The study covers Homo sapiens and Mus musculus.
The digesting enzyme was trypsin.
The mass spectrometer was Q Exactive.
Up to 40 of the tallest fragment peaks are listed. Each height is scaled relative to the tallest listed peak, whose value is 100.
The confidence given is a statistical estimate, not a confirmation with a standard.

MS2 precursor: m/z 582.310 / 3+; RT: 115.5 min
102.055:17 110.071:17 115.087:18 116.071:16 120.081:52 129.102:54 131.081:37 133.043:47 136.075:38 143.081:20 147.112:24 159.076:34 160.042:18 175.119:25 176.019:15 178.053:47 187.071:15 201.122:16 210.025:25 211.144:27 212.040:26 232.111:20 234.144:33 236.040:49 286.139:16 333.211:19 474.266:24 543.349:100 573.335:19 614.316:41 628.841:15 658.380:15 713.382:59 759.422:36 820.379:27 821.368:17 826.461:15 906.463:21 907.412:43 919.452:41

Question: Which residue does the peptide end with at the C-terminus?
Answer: K (lysine).

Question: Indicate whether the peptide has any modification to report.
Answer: The answer is yes: carbamidomethylation on C9.

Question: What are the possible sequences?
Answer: AKEVGEVLC(+57.02)TDPLVSK
ID confidence: very strong, 99%
Alternatives: nothing close

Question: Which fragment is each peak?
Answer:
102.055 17 E immonium
110.071 17 none
115.087 18 none
116.071 16 none
120.081 52 none
129.102 54 y(1)-H2O
131.081 37 none
133.043 47 C(cam) immonium
136.075 38 none
143.081 20 none
147.112 24 y(1)
159.076 34 none
160.042 18 none
175.119 25 none
176.019 15 none
178.053 47 none
187.071 15 none
201.122 16 none
210.025 25 none
211.144 27 none
212.040 26 none
232.111 20 none
234.144 33 y(2)
236.040 49 none
286.139 16 int. EVG
333.211 19 y(3)
474.266 24 none
543.349 100 y(5)
573.335 19 none
614.316 41 b(6)
628.841 15 none
658.380 15 y(6)
713.382 59 b(7)
759.422 36 y(7)
820.379 27 none
821.368 17 none
826.461 15 b(8)
906.463 21 none
907.412 43 none
919.452 41 y(8)

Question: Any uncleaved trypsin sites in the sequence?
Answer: The enzyme failed to cut after K2, giving a count of 1.